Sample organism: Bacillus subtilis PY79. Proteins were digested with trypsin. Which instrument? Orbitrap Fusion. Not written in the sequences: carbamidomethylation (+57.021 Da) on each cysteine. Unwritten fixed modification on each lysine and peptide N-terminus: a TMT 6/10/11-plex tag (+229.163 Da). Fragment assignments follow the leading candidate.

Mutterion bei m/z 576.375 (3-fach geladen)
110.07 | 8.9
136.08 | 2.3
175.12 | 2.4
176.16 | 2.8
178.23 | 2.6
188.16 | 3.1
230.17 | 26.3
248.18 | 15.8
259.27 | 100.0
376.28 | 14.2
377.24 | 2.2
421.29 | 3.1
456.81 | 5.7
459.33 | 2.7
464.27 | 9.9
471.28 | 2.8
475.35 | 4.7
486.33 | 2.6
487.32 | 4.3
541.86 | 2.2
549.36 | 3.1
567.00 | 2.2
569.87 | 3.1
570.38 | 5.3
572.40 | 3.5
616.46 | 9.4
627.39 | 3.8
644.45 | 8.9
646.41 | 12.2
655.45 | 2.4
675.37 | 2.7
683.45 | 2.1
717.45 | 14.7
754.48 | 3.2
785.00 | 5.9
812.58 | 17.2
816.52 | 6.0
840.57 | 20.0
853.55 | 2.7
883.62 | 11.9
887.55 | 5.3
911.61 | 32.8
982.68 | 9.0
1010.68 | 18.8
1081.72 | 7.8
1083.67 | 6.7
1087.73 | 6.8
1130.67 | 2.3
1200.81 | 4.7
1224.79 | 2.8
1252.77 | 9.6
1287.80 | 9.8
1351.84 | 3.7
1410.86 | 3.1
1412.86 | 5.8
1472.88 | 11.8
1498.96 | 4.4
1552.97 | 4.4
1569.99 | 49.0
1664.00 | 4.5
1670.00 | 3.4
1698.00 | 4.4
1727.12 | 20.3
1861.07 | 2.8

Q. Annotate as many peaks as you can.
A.
376.28 → y1 +K
475.35 → y2 +V
646.41 → y4 +GN
717.45 → y5 +A
816.52 → y6 +V
887.55 → y7 +A
1083.67 → y9 +PV
644.45 → b2 +GK
840.57 → b4 +PV
911.61 → b5 +A
1010.68 → b6 +V
1081.72 → b7 +A
569.87 → b8^2 +G
1252.77 → b9 +N
616.46 → a2
812.58 → a4
982.68 → a6
1224.79 → a9
570.38 → p-H2O^3
1727.12 → p
230.17 → whole tag

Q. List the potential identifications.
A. GKPVAVAGNVK
How sure: 99%